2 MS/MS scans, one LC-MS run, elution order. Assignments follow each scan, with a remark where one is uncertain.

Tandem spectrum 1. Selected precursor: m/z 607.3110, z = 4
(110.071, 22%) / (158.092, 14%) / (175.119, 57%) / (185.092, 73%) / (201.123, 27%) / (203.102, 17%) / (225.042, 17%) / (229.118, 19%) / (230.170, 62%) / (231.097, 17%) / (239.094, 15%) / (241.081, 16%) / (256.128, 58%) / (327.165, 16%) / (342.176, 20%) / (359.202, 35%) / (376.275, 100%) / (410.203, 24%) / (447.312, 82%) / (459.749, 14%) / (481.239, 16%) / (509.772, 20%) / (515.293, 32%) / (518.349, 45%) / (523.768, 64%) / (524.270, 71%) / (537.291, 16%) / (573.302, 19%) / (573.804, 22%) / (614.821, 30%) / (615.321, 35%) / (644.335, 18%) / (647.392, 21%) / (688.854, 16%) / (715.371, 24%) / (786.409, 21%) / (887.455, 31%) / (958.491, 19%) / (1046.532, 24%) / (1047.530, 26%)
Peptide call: [+229.1629]-RSEVSEEVTEN[+0.9840]GTEEAAK[+229.1629] picked at isotope +2 85%
Monoisotopic mass: 2423.2069 Da; Observed mass: 2425.215 Da (M+2 peak)
Annotation: intact tag = 230.17, y1 = 376.28, y2 = 447.31, y3 = 518.35, b7²⁺ = 523.77, b7²⁺+i = 524.27, b8²⁺ = 573.30, b8²⁺+i = 573.80, b9-H2O²⁺ = 614.82, b9-H2O²⁺+i = 615.32, y4 = 647.39, b7 = 1046.53, b7+i = 1047.53

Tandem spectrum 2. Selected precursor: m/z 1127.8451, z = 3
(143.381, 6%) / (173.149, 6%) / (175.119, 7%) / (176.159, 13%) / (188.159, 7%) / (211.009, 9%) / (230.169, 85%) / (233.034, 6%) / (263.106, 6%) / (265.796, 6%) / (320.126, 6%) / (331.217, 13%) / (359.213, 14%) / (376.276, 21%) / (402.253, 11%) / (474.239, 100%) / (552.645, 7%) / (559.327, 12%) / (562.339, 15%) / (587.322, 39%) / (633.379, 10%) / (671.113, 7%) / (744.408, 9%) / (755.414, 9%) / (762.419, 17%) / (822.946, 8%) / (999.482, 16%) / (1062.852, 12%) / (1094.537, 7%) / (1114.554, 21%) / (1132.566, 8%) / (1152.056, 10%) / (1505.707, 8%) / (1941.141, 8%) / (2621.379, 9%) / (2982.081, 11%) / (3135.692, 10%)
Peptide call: [+229.1629]-EDLPAEN[+0.9840]GET[+79.9663]K[+229.1629]T[+79.9663]EESPASDEAGEK[+229.1629] 65% / [+229.1629]-EDLPAENGETK[+229.1629]T[+79.9663]EES[+79.9663]PASDEAGEK[+229.1629] picked at isotope +1 15% / [+229.1629]-EDLPAENGETK[+229.1629]TEES[+79.9663]PAS[+79.9663]DEAGEK[+229.1629] picked at isotope +1 5%
Observed mass: 3380.513 Da
Annotation for the first candidate: intact tag = 230.17, a1 = 331.22, b1 = 359.21, y1 = 376.28, b2 = 474.24, a3 = 559.33, y3 = 562.34, b3 = 587.32, y4 = 633.38, y5-H2O = 744.41, b5 = 755.41, y5 = 762.42, b7 = 999.48, y9-H2O = 1114.55, y9 = 1132.57

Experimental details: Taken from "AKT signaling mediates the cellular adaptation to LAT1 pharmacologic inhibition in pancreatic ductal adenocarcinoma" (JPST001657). The sample originates from Homo sapiens. Conditions of this sample: strain: MIA PaCa-2; material: cells. Proteolysis: trypsin. The peptides were measured on Q Exactive.